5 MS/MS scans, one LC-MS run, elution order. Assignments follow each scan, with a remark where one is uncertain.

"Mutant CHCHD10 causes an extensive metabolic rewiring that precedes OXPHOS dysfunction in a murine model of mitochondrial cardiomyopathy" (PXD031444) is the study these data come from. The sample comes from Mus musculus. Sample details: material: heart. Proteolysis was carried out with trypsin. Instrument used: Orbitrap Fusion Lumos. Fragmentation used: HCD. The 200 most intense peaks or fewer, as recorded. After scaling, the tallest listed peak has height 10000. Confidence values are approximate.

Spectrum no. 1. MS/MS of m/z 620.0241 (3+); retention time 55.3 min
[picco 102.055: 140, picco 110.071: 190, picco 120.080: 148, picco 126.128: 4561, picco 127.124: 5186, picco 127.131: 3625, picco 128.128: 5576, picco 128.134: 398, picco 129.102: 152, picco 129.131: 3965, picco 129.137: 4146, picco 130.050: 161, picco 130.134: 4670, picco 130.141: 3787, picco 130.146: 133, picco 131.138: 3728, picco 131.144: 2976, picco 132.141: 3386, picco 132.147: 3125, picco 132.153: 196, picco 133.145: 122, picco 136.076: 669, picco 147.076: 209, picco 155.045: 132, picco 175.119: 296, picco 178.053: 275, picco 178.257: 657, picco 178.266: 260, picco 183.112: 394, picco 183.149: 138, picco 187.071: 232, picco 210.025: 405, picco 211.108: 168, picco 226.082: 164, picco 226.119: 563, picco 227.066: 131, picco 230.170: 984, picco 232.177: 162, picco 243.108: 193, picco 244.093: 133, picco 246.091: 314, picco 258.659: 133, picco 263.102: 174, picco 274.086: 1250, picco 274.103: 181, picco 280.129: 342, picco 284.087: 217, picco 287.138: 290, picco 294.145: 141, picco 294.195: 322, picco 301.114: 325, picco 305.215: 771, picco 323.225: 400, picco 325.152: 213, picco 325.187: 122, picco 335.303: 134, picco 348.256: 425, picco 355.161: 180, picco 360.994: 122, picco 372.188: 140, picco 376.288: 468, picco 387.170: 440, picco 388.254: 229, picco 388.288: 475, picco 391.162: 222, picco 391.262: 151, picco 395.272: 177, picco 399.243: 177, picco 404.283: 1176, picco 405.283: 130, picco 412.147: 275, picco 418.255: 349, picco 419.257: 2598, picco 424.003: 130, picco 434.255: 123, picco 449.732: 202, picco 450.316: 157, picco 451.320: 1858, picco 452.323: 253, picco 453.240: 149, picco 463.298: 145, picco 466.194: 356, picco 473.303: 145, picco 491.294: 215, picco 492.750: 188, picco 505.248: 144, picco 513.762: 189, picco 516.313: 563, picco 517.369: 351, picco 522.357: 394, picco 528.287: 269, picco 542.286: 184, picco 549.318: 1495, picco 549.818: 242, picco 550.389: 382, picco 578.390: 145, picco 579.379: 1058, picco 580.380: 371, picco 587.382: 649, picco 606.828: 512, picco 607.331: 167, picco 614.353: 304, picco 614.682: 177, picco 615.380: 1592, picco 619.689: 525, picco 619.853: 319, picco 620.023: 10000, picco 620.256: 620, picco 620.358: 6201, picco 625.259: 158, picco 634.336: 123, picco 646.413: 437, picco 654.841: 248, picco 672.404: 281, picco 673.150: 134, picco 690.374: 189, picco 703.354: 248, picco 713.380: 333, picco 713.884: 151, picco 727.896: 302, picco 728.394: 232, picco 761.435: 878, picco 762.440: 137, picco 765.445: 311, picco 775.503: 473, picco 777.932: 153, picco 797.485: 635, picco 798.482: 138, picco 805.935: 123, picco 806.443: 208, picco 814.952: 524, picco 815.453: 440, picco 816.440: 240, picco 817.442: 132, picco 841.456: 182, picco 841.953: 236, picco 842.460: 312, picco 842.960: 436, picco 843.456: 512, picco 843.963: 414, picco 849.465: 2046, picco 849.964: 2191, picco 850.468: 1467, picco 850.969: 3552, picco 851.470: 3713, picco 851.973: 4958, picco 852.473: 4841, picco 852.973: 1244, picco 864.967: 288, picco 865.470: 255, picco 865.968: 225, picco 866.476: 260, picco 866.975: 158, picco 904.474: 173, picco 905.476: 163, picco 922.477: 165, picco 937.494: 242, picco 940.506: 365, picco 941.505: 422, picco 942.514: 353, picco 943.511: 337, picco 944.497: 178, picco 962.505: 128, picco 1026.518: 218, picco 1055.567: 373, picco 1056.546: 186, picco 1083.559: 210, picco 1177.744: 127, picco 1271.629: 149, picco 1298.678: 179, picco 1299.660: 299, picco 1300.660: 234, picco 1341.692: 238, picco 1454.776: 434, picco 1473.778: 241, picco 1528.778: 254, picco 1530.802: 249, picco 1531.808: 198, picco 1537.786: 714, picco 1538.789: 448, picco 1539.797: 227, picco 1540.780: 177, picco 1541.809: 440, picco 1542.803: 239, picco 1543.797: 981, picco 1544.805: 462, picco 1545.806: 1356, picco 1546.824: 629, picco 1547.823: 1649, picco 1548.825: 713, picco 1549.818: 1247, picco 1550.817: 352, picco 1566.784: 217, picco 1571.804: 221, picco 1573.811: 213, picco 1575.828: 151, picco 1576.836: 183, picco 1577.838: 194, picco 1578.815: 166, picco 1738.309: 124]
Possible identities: no confident match

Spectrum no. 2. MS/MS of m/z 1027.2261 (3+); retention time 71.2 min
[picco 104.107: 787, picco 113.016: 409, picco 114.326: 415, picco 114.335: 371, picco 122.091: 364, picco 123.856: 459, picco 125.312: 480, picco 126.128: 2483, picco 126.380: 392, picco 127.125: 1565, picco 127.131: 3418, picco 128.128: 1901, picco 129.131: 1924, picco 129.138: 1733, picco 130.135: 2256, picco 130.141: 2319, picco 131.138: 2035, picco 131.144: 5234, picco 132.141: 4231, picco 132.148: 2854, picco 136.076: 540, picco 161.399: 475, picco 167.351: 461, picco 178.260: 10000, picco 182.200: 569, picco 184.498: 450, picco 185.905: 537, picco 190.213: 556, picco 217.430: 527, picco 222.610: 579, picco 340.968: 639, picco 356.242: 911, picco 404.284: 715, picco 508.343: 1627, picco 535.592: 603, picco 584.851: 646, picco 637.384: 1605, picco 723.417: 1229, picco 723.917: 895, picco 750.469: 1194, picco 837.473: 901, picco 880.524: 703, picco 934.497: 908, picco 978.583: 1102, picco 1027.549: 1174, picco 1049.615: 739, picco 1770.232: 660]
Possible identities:
1. (tmtpro)-VK(tmtpro)NAM(ox)PEDIDEYAVEIEGK(tmtpro) picked at isotope +1 (highly likely, 90%)
PTMs: a TMTpro tag on the N-terminus, a TMTpro tag on K2, oxidation on M5 and a TMTpro tag on K19; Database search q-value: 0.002
Ion assignments: 508.343: y2, 637.384: y3, 750.469: y4, 978.583: y6, 1049.615: y7, 404.284: b1, 584.851: b5^2, 136.076: imm Y, 126.128: reporter ion, 127.125: reporter ion, 127.131: reporter ion, 128.128: reporter ion, 129.131: reporter ion, 129.138: reporter ion, 130.135: reporter ion, 130.141: reporter ion, 131.138: reporter ion, 131.144: reporter ion, 132.141: reporter ion, 132.148: reporter ion

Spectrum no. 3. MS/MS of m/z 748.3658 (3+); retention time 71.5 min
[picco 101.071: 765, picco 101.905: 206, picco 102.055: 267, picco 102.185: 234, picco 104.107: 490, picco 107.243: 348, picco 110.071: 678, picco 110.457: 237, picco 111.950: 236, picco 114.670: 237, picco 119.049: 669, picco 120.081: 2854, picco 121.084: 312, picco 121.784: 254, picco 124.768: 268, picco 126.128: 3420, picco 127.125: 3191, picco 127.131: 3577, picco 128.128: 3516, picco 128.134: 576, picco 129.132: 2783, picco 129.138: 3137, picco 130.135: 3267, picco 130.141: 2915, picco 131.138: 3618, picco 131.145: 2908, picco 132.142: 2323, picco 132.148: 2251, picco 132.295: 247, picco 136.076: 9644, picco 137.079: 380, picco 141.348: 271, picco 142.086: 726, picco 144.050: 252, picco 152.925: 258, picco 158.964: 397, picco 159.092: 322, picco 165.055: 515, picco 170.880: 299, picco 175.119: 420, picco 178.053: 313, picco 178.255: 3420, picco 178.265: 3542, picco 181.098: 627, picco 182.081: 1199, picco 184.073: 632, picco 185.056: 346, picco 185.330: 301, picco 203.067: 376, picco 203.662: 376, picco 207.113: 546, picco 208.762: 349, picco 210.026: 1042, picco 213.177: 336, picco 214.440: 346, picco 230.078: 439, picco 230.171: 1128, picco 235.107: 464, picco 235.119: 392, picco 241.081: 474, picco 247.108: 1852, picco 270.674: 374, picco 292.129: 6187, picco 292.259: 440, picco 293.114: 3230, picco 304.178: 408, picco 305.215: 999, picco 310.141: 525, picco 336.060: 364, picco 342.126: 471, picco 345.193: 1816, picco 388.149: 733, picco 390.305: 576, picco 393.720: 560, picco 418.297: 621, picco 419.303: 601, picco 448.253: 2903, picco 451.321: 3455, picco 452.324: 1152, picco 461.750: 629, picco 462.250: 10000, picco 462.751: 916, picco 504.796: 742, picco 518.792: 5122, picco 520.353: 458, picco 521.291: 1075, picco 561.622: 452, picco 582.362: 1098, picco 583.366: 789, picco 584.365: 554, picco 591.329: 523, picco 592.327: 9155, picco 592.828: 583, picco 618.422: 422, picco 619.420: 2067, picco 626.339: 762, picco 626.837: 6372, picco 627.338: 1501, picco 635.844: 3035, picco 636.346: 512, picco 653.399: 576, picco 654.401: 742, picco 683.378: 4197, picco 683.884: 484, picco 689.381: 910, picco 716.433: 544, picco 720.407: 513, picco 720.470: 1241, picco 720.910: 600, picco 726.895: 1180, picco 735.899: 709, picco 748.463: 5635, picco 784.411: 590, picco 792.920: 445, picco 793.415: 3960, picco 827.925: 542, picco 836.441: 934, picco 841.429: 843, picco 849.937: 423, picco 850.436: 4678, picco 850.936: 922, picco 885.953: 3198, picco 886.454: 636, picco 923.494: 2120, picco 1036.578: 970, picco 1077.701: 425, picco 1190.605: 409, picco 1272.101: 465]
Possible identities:
1. (tmtpro)-SEAPPHIFSISDNAYQY (highly likely, 90%)
PTMs: a TMTpro tag on the N-terminus; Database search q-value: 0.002
Ion assignments: 182.081: y1, 310.141: y2, 521.291: b2, 592.327: b3, 689.381: b4, 923.494: b6, 462.250: b6^2, 1036.578: b7, 518.792: b7^2, 635.844: b9^2, 735.899: b11^2, 793.415: b12^2, 850.436: b13^2, 885.953: b14^2, 292.129: y2-18, 293.114: y2-17, 626.837: b9-18^2, 683.378: b10-18^2, 726.895: b11-18^2, 784.411: b12-18^2, 841.429: b13-18^2, 185.056: int(SD-18), 203.067: int(SD), 207.113: int(FS-28), 230.078: int(DN), 235.107: int(FS), 235.119: int(PH), 388.149: int(SDNA), 101.071: imm Q, 102.055: imm E, 110.071: imm H, 120.081: imm F, 136.076: imm Y, 305.215: whole tag, 126.128: reporter ion, 127.125: reporter ion, 127.131: reporter ion, 128.128: reporter ion, 128.134: reporter ion, 129.132: reporter ion, 129.138: reporter ion, 130.135: reporter ion, 130.141: reporter ion, 131.138: reporter ion, 131.145: reporter ion, 132.142: reporter ion, 132.148: reporter ion, 121.084: imm F isotope, 137.079: imm Y isotope, 462.751: b6^2 isotope, 627.338: b9-18^2 isotope, 636.346: b9^2 isotope, 683.884: b10-18^2 isotope, 850.936: b13^2 isotope, 886.454: b14^2 isotope

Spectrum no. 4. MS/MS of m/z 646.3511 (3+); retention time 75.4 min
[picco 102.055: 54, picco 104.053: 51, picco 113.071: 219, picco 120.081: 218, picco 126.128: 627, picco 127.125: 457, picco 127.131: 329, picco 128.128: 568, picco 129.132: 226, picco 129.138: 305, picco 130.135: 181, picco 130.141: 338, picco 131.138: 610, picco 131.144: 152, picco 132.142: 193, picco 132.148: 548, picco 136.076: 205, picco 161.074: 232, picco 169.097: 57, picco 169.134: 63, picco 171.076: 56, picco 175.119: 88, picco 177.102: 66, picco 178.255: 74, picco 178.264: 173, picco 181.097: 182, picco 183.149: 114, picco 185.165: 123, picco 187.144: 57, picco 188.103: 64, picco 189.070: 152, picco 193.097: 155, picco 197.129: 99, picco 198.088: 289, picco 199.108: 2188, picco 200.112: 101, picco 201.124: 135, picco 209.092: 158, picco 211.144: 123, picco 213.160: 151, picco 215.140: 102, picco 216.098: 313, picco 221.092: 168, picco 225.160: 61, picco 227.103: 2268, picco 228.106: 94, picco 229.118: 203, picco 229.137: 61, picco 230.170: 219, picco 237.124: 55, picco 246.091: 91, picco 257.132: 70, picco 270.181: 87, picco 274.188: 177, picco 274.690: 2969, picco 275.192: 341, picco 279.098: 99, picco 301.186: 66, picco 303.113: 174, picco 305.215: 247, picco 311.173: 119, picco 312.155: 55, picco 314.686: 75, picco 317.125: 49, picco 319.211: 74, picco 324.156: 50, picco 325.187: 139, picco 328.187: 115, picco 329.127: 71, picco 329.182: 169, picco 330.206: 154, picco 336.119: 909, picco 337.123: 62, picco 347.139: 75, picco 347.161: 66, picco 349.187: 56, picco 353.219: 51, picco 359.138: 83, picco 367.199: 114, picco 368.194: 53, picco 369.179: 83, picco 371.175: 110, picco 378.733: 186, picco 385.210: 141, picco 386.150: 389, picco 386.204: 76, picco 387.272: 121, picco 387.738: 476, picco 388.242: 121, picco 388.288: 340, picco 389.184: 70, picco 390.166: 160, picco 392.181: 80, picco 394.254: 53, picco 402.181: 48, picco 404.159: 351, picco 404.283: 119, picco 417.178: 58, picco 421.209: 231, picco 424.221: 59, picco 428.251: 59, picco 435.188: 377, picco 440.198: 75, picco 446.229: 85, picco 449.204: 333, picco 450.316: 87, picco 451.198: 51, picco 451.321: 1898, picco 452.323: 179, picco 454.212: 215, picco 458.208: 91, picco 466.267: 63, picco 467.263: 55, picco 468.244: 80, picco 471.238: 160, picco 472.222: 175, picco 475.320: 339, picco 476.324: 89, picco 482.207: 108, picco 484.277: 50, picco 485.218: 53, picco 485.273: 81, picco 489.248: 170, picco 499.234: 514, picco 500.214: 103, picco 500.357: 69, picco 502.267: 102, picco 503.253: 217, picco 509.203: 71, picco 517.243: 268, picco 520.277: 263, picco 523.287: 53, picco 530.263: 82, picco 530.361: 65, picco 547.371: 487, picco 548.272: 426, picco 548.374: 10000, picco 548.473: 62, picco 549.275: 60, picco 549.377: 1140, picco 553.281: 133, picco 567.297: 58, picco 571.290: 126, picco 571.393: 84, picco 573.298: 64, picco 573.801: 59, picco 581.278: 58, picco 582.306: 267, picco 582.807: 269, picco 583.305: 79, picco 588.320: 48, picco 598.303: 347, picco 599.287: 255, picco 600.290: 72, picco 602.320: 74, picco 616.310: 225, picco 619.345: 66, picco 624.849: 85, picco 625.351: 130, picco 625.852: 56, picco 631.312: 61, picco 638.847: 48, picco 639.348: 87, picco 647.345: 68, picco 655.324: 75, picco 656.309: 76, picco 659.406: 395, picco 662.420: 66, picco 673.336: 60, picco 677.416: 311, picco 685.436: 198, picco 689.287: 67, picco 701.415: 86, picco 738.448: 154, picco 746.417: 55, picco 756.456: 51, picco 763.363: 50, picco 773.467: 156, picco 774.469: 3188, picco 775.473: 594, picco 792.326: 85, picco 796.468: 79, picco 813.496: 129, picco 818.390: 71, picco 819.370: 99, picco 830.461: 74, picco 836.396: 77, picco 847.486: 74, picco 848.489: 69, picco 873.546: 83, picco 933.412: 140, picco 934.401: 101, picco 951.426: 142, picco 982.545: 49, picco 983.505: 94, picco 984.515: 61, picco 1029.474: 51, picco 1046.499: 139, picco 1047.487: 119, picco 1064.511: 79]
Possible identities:
1. GMNTLVGYDLVPEPK(tmtpro) (almost certain, 99%)
PTMs: a TMTpro tag on K15; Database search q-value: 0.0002
Ion assignments: 451.321: y1, 548.374: y2, 274.690: y2^2, 677.416: y3, 774.469: y4, 387.738: y4^2, 873.546: y5, 189.070: b2, 303.113: b3, 404.159: b4, 517.243: b5, 616.310: b6, 673.336: b7, 836.396: b8, 951.426: b9, 1064.511: b10, 530.361: y2-18, 659.406: y3-18, 330.206: y3-18^2, 756.456: y4-18, 378.733: y4-18^2, 386.150: b4-18, 499.234: b5-18, 500.214: b5-17, 598.303: b6-18, 599.287: b6-17, 655.324: b7-18, 656.309: b7-17, 818.390: b8-18, 819.370: b8-17, 933.412: b9-18, 934.401: b9-17, 1046.499: b10-18, 1047.487: b10-17, 161.074: a2, 489.248: a5, 588.320: a6, 169.134: int(VP-28), 185.165: int(LV-28), 187.144: int(TL-28), 188.103: int(NT-28), 193.097: int(GY-28), 197.129: int(VP), 198.088: int(NT-18), 199.108: int(PE-28), 201.124: int(DL-28), 209.092: int(PE-18), 213.160: int(LV), 215.140: int(TL), 216.098: int(NT), 221.092: int(GY), 227.103: int(PE), 229.118: int(DL), 246.091: int(MN), 270.181: int(LVG), 279.098: int(YD), 311.173: int(NTL-18), 324.156: int(PEP), 328.187: int(DLV), 329.127: int(MNT-18), 329.182: int(NTL), 336.119: int(GYD), 347.139: int(MNT), 392.181: int(YDL), 428.251: int(NTLV), 435.188: int(VGYD), 449.204: int(GYDL), 102.055: imm E, 104.053: imm M, 136.076: imm Y, 305.215: whole tag, 126.128: reporter ion, 127.125: reporter ion, 127.131: reporter ion, 128.128: reporter ion, 129.132: reporter ion, 129.138: reporter ion, 130.135: reporter ion, 130.141: reporter ion, 131.138: reporter ion, 131.144: reporter ion, 132.142: reporter ion, 132.148: reporter ion, 200.112: int(PE-28) isotope, 228.106: int(PE) isotope, 275.192: y2^2 isotope, 337.123: int(GYD) isotope, 388.242: y4^2 isotope, 452.323: y1 isotope, 549.377: y2 isotope, 600.290: b6-17 isotope, 775.473: y4 isotope

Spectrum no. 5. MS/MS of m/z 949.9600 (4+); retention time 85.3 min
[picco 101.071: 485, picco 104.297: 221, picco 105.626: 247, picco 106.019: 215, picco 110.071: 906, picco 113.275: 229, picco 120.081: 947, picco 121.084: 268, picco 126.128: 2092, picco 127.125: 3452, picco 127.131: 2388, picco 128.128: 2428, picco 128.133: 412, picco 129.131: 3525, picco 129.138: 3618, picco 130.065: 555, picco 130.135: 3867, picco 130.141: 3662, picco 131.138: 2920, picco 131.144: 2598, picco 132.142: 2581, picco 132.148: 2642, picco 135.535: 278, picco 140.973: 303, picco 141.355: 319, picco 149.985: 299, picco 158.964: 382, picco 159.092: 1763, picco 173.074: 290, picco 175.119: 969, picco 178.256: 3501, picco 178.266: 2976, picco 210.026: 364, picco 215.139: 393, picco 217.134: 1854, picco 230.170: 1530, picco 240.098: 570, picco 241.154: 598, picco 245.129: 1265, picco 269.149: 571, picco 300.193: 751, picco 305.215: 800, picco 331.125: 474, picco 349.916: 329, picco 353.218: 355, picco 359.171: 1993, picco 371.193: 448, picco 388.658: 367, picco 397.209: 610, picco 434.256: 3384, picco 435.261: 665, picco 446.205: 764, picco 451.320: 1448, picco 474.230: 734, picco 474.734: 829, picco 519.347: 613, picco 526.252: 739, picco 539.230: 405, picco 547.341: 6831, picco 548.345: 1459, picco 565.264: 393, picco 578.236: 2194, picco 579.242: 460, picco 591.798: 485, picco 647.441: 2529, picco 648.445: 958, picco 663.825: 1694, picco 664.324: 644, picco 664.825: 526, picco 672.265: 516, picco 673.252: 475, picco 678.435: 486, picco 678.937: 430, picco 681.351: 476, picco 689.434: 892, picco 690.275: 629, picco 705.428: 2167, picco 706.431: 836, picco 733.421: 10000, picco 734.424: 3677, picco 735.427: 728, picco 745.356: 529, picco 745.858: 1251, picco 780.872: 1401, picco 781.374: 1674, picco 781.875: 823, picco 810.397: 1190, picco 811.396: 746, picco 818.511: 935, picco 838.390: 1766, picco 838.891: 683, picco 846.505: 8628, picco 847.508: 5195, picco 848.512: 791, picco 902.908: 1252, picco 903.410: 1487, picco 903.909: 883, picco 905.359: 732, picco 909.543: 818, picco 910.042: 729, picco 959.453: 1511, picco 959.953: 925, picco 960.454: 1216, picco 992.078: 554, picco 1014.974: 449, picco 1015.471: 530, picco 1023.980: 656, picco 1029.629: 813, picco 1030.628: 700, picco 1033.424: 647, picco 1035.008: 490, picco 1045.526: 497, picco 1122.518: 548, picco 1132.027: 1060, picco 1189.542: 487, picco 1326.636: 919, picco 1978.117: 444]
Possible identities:
1. (tmtpro)-ELWIPFNSEDSQQLEDAYGSGK(tmtpro)DC(cam)NER picked at isotope +1 (highly likely, 95%)
PTMs: a TMTpro tag on the N-terminus, a TMTpro tag on K22 and carbamidomethylation on C24; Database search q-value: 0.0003
Ion assignments: 175.119: y1, 578.236: y4, 591.798: y7^2, 1326.636: y9, 663.825: y9^2, 745.356: y10^2, 780.872: y11^2, 838.390: y12^2, 902.908: y13^2, 959.453: y14^2, 434.256: b1, 547.341: b2, 733.421: b3, 846.505: b4, 1014.974: y15-17^2, 1122.518: y17-17^2, 519.347: a2, 705.428: a3, 818.511: a4, 217.134: int(PF-28), 245.129: int(PF), 331.125: int(NSE), 359.171: int(PFN), 371.193: int(QLE), 446.205: int(PFNS), 690.275: int(PFNSED), 101.071: imm Q, 120.081: imm F, 159.092: imm W, 305.215: whole tag, 126.128: reporter ion, 127.125: reporter ion, 127.131: reporter ion, 128.128: reporter ion, 128.133: reporter ion, 129.131: reporter ion, 129.138: reporter ion, 130.135: reporter ion, 130.141: reporter ion, 131.138: reporter ion, 131.144: reporter ion, 132.142: reporter ion, 132.148: reporter ion, 121.084: imm F isotope, 435.261: b1 isotope, 548.345: b2 isotope, 579.242: y4 isotope, 664.324: y9^2 isotope, 664.825: y9^2 2nd isotope, 706.431: a3 isotope, 734.424: b3 isotope, 735.427: b3 2nd isotope, 745.858: y10^2 isotope, 781.374: y11^2 isotope, 781.875: y11^2 2nd isotope, 838.891: y12^2 isotope, 847.508: b4 isotope, 848.512: b4 2nd isotope, 903.410: y13^2 isotope, 903.909: y13^2 2nd isotope, 959.953: y14^2 isotope, 960.454: y14^2 2nd isotope, 1015.471: y15-17^2 isotope